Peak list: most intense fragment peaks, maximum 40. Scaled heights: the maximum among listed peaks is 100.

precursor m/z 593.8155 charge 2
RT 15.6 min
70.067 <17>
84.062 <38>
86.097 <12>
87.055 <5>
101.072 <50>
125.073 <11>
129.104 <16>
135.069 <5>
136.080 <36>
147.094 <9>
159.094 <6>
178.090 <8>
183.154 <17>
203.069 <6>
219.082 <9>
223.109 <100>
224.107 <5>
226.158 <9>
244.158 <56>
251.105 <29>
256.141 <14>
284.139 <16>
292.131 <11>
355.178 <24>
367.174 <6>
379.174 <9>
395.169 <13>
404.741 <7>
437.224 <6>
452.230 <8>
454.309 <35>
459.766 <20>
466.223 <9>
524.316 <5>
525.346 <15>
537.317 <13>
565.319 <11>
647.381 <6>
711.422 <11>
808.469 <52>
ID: SYQPWAPLPK, very high
Mods: none | Formula: C58H83N13O14 | Calculated mass: 1185.6182 Da | Backbone bonds with an ion: 5 of 9 | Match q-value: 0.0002 | Protein: Phosphatidylinositol 4-kinase type 2 (LOC725812, A0A7M7IJZ0) | Organism: Apis mellifera | Stretches of unproven order: S1-Y2, P7-K10
Peak labels: 70.067 imm. P | 86.097 imm. L/I | 101.072 imm. Q | 129.104 y1-H2O | 159.094 imm. W | 223.109 a2 | 226.158 y2-H2O | 251.105 b2 | 284.139 internal PW | 292.131 internal YQ | 355.178 internal PWA | 379.174 b3 | 404.741 y7(2+) | 452.230 internal PWAP | 454.309 y4 | 525.346 y5 | 565.319 internal PWAPL | 711.422 y6 | 808.469 y7

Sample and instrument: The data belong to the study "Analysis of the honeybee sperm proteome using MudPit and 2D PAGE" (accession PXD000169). The biological material was derived from Apis mellifera. Protease used: trypsin.